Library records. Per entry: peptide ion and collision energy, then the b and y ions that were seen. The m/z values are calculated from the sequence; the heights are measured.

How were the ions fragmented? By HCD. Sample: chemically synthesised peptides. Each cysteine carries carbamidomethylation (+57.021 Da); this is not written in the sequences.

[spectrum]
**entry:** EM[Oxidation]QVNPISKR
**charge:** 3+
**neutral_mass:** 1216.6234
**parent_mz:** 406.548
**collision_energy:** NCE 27
Mass, I(rel), Ion
175.119, 14, y1
195.627, 2, y3^2
277.085, 5, b2
300.695, 62, y5^2
303.214, 4, y2
357.716, 37, y6^2
390.246, 100, y3
405.144, 4, b3
407.251, 18, y7^2
471.280, 41, y8^2
503.330, 15, y4
504.212, 4, b4
544.798, 5, y9^2
600.383, 53, y5
618.255, 13, b5
714.426, 20, y6
715.308, 1, b6
813.494, 2, y7

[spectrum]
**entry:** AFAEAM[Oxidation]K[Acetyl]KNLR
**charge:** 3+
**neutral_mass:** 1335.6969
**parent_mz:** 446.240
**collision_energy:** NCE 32
Mass, I(rel), Ion
175.119, 18, y1
219.113, 36, b2
288.203, 8, y2
290.150, 3, b3
350.727, 9, y5^2
402.246, 29, y3
424.245, 17, y6^2
459.763, 59, y7^2
524.284, 27, y8^2
530.341, 30, y4
559.803, 100, y9^2
633.337, 11, y10^2
700.446, 24, y5
847.482, 7, y6

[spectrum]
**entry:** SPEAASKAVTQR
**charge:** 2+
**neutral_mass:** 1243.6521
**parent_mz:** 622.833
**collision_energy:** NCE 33
Mass, I(rel), Ion
175.119, 15, y1
185.092, 37, b2
303.178, 4, y2
314.135, 52, b3
351.716, 2, y6^2
385.172, 44, b4
395.233, 4, y7^2
404.225, 23, y3
430.751, 8, y8^2
456.209, 36, b5
466.270, 47, y9^2
503.294, 24, y4
530.791, 34, y10^2
543.241, 11, b6
574.331, 72, y5
579.317, 79, y11^2
671.336, 11, b7
702.426, 40, y6
742.373, 11, b8
789.458, 100, y7
841.441, 8, b9
860.495, 80, y8
931.532, 53, y9
942.489, 1, b10
1060.575, 35, y10
1070.548, 4, b11

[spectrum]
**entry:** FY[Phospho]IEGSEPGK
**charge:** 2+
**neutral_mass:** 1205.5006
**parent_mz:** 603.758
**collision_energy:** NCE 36
Mass, I(rel), Ion
147.113, 18, y1
204.134, 18, y2
301.187, 100, y3
391.105, 71, b2
430.230, 3, y4
504.189, 11, b3
517.262, 3, y5
574.283, 18, y6
633.232, 3, b4
703.326, 16, y7
816.410, 22, y8
1059.439, 7, y9

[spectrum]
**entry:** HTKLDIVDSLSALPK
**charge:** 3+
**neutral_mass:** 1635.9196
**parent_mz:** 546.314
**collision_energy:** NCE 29
Mass, I(rel), Ion
147.113, 12, y1
239.114, 7, b2
244.166, 67, y2
298.164, 18, b5^2
354.706, 28, b6^2
357.250, 11, y3
404.240, 12, b7^2
428.287, 3, y4
461.753, 22, b8^2
480.293, 3, b4
505.269, 7, b9^2
515.319, 32, y5
595.320, 25, b5
605.327, 2, b11^2
628.403, 17, y6
640.846, 7, b12^2
697.388, 3, b13^2
708.404, 19, b6
715.435, 39, y7
750.438, 3, y14^2
807.472, 3, b7
830.462, 100, y8
922.499, 3, b8
929.530, 22, y9
1009.531, 3, b9
1042.614, 3, y10

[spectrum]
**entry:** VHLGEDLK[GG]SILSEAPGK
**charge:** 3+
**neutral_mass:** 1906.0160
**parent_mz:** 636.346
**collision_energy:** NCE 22
Mass, I(rel), Ion
237.135, 34, b2
301.187, 39, y3
350.219, 17, b3
372.224, 18, y4
501.267, 10, y5
503.769, 57, b8^2
536.283, 6, b5
547.285, 21, b9^2
572.322, 22, y10^2
588.299, 69, y6
603.828, 70, b10^2
628.864, 13, y11^2
651.310, 7, b6
660.370, 55, b11^2
701.383, 100, y7
703.886, 13, b12^2
764.394, 31, b7
768.407, 12, b13^2
779.410, 23, y14^2
803.925, 38, b14^2
814.467, 25, y8
835.952, 70, y15^2
852.452, 6, b15^2
901.499, 71, y9
1006.532, 6, b8
1093.564, 5, b9

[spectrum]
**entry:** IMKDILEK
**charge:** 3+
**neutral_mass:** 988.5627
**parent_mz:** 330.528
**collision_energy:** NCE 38
Mass, I(rel), Ion
147.113, 100, y1
245.132, 5, b2
276.155, 61, y2
373.227, 5, b3
389.239, 52, y3
488.254, 18, b4
502.324, 19, y4
601.338, 1, b5
617.350, 29, y5
745.445, 9, y6

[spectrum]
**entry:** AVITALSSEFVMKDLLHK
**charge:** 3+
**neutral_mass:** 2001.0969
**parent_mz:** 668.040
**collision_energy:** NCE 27
Mass, I(rel), Ion
147.113, 4, y1
171.113, 31, b2
284.172, 5, y2
284.197, 13, b3
385.245, 6, b4
397.256, 1, y3
456.282, 6, b5
510.340, 3, y4
565.823, 3, y9^2
569.366, 2, b6
625.367, 3, y5
630.344, 3, y10^2
673.860, 7, y11^2
717.376, 34, y12^2
753.462, 3, y6
773.919, 43, y13^2
809.437, 59, y14^2
859.974, 100, b16^2
884.502, 4, y7
916.503, 76, y16^2
966.037, 1, y17^2
983.571, 2, y8
1130.639, 3, y9
1346.714, 2, y11
1433.746, 2, y12

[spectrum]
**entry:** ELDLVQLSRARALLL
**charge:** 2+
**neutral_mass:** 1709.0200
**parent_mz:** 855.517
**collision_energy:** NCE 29
Mass, I(rel), Ion
132.102, 2, y1
243.134, 5, b2
245.186, 4, y2
358.161, 11, b3
471.245, 11, b4
570.313, 7, b5
620.398, 5, y11^2
641.367, 13, b11^2
656.445, 3, y6
676.940, 100, y12^2
698.372, 3, b6
733.428, 5, b13^2
734.454, 6, y13^2
789.970, 23, b14^2
790.996, 20, y14^2
811.456, 2, b7

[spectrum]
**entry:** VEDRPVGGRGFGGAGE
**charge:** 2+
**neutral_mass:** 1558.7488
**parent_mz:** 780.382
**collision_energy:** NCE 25
Mass, I(rel), Ion
148.060, 2, y1
205.082, 2, y2
229.118, 3, b2
390.162, 3, y5
483.759, 5, b9^2
500.246, 16, b4
512.270, 2, b10^2
530.762, 1, y12^2
585.804, 1, b11^2
594.252, 2, y7
608.813, 87, y13^2
614.315, 1, b12^2
642.826, 2, b13^2
666.326, 100, y14^2
696.367, 2, b6
706.855, 5, b15^2
730.847, 1, y15^2
750.353, 2, y8
807.374, 2, y9
864.396, 4, y10
966.512, 3, b9
1060.517, 17, y12

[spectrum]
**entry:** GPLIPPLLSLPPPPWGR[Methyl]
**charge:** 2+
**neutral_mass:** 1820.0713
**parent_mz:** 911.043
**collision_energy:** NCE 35
Mass, I(rel), Ion
155.081, 34, b2
189.135, 5, y1
268.166, 45, b3
381.250, 3, b4
529.288, 2, y4
626.341, 6, y5
688.439, 1, b7
720.922, 26, y13^2
723.394, 13, y6
820.446, 100, y7
933.531, 10, y8
1020.562, 17, y9
1133.647, 9, y10
1246.731, 5, y11
1343.783, 11, y12
1440.836, 45, y13

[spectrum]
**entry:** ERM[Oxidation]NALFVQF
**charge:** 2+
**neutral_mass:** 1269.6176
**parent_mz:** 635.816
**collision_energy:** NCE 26
Mass, I(rel), Ion
166.086, 10, y1
294.145, 44, y2
309.637, 2, b5^2
366.179, 7, b6^2
393.213, 12, y3
439.713, 28, b7^2
489.247, 25, b8^2
540.282, 4, y4
547.229, 2, b4
553.277, 8, b9^2
618.266, 9, b5
653.366, 1, y5
731.350, 51, b6
878.419, 94, b7
977.487, 100, b8
1105.546, 11, b9